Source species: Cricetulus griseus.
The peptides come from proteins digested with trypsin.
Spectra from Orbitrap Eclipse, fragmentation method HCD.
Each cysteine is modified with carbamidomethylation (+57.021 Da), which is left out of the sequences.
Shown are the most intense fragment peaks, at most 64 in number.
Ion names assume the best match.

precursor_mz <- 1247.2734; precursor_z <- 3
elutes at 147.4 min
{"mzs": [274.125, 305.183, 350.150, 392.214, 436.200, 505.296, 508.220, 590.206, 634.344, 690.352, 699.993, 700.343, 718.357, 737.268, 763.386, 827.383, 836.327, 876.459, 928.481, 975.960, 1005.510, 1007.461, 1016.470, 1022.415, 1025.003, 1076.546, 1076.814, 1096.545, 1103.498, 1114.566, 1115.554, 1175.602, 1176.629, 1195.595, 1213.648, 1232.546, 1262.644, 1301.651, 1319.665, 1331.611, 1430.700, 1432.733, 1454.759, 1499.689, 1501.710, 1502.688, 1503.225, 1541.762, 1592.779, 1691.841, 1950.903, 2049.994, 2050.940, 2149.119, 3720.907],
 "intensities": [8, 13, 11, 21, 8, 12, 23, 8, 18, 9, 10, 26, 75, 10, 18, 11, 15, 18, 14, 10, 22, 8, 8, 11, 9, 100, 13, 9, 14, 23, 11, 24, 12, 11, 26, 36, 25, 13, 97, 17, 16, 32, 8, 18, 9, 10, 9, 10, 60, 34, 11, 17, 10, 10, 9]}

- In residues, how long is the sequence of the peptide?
  The peptide is 33 residues long.

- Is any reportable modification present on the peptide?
  No, nothing to report.

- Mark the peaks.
  y3 at 305.183; b2 at 350.150; y4 at 392.214; y5 at 505.296; b4 at 508.220; y6 at 634.344; b6-H2O at 700.343; b6 at 718.357; y7 at 763.386; y8 at 876.459; b8 at 928.481; y9 at 1005.510; y19(2+) at 1025.003; y10 at 1076.546; b9-H2O at 1096.545; b9 at 1114.566; y11 at 1175.602; b10 at 1213.648; y12 at 1262.644; y13-H2O at 1301.651; y13 at 1319.665; y14 at 1432.733; y27-NH3(2+) at 1503.225; y15 at 1592.779

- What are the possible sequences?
  YWGTPIPLWVSEDFEEVVCIGSVAELEELSGTK
Conf.: firm, 99%

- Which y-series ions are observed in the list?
  y3, y4, y5, y6, y7, y8, y9, y10, y11, y12, y13, y14, y15 and y19.